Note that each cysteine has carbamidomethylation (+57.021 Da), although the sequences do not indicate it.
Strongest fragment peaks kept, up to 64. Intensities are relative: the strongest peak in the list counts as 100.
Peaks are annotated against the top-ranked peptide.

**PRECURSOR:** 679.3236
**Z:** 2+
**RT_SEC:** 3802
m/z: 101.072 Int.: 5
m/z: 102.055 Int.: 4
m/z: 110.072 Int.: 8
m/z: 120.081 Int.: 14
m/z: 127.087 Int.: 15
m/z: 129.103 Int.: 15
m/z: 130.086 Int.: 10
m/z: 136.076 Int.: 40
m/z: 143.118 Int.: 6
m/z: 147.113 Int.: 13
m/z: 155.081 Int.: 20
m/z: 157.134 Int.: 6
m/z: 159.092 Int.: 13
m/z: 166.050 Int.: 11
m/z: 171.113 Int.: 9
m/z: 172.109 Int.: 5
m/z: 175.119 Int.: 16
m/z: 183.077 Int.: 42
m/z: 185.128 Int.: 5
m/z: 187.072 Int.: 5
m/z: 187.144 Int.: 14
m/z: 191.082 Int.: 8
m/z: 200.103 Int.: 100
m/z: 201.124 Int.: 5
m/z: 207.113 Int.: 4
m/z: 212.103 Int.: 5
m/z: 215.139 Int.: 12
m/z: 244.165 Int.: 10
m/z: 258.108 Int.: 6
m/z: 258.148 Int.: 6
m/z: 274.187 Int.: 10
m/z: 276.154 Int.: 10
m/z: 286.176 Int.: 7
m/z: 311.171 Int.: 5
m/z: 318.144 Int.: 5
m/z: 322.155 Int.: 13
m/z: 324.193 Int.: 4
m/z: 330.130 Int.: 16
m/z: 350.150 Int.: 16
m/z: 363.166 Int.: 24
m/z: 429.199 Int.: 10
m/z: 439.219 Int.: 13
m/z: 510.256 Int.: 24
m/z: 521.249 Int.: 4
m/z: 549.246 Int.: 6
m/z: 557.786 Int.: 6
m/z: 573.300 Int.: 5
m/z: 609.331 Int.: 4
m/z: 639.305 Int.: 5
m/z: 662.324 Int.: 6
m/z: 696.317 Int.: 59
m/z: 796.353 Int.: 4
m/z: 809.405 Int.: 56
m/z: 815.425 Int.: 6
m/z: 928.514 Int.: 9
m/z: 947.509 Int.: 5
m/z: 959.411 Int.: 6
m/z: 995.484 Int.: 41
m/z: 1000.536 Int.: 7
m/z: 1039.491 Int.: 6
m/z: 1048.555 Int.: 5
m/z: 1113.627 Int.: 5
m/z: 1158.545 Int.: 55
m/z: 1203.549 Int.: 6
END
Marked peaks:
ion	m/z
imm(Q)	101.07
imm(E)	102.06
y1-H2O	129.10
y1-NH3	130.09
imm(Y)	136.08
internal LG-CO	143.12
y1	147.11
imm(W)	159.09
internal LG	171.11
a2	172.11
b2-NH3	183.08
internal GE	187.07
b2	200.10
internal GEA	258.11
y2-H2O	258.15
y2	276.15
internal YW-CO	322.16
internal YW	350.15
b3	363.17
y3	439.22
y4	510.26
a4	521.25
b4	549.25
b5	662.32
y6	696.32
y7	809.41
y8	995.48
y9	1158.55
Candidates, best first:
* AQYWLGEAYEK: 99%
Modified residues: none
Formula: C64H88N14O19
Calculated monoisotopic mass: 1356.6350 Da
Error: -1.7 ppm

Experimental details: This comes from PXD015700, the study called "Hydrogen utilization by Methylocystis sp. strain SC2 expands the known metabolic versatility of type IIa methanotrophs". The sample was prepared from Methylocystis hydrogenophila. The sample: strain: SC2; material: cells. The sample was digested using trypsin. The instrument in this experiment was Q Exactive.